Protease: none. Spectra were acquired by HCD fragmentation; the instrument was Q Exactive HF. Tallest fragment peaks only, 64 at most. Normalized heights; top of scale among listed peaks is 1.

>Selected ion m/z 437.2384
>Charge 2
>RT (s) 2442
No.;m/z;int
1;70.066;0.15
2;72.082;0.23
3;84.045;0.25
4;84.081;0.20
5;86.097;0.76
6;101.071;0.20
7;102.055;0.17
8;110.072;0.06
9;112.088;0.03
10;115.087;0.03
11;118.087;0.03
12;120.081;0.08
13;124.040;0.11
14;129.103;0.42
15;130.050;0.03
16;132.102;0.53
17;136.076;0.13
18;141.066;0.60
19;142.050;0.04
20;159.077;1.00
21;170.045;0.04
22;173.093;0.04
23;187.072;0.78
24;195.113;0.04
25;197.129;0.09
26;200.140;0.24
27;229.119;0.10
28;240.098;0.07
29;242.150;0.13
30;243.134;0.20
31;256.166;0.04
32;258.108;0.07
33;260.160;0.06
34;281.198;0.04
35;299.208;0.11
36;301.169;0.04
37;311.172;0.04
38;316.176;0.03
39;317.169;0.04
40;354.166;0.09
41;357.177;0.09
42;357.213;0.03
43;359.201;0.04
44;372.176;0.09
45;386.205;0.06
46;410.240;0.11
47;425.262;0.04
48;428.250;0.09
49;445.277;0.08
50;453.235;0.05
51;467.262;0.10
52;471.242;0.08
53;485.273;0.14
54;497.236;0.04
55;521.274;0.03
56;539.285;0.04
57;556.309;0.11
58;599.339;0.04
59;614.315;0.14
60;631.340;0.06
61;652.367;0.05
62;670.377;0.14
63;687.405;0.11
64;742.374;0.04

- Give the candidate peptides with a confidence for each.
  GEAKVEQL
Confidence: confident, 99%

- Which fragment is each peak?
  72.082 is Imm-V; 84.045 is Imm-E-H2O; 84.081 is Imm-K-NH3; 86.097 is Imm-L/I; 101.071 is Imm-Q; 102.055 is Imm-E; 132.102 is y1+; 159.077 is a2+; 187.072 is b2+; 200.140 is internal AK; 229.119 is internal VE; 240.098 is b3-H2O+; 242.150 is y2-H2O+; 243.134 is y2-NH3+; 258.108 is b3+; 260.160 is y2+; 299.208 is internal AKV; 357.177 is internal VEQ; 357.213 is internal KVE; 372.176 is y3-NH3+; 386.205 is b4+; 428.250 is internal EAKV; 467.262 is b5-H2O+; 471.242 is y4-NH3+; 485.273 is b5+; 599.339 is y5-NH3+; 614.315 is b6+; 670.377 is y6-NH3+; 687.405 is y6+; 742.374 is b7+

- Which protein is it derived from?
  E3 SUMO-protein ligase RanBP2 (RANBP2, P49792), residues 3013 to 3020.

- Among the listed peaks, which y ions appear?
  y1, y2 and y6.